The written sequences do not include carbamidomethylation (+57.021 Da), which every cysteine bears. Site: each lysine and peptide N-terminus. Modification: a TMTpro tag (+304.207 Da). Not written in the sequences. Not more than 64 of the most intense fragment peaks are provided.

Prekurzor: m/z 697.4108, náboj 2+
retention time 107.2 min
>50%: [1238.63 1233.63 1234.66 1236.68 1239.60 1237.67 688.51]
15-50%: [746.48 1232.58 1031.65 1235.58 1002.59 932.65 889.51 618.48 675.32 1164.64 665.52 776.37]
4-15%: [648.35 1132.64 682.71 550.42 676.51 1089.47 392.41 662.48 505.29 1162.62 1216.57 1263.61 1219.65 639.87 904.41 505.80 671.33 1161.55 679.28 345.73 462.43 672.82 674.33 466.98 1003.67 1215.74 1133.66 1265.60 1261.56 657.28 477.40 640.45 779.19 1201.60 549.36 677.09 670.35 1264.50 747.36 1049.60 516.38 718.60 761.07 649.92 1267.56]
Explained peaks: 462.43 y4; 648.35 y5 +W; 776.37 y6 +Q; 889.51 y7 +L; 1002.59 y8 +L; 392.41 b1 +S; 505.29 b2 +L; 618.48 b3 +L; 746.48 b4 +Q; 932.65 b5 +W; 1031.65 b6 +V; 1132.64 b7 +T; 1219.65 b8 +S; 477.40 a2; 688.51 prec-H2O²⁺; 747.36 b4 13C; 1133.66 b7 13C
Likeliest peptide: SLLQWVTSR
Assignment confidence: confident
Molecular formula: C57[13C]7H105N15[15N]2O17
Error: +1.5 ppm
Backbone bonds with an ion: 8 of 8
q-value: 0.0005
From protein: Protein farnesyltransferase subunit beta (Fntb, Q8K2I1)
Position in protein: 272-280
Species: Mus musculus

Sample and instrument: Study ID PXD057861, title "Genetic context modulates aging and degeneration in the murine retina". Taxon: Mus musculus. Experimental condition: material: retina; mixed conditions: nine mouse strains at 4, 12 and 18 months, both sexes, plus pooled carrier channel. The proteins had been digested by trypsin. Fragmentation: CID; instrument: Orbitrap Eclipse. Low-resolution MS/MS; allow 0.5 m/z on fragment masses.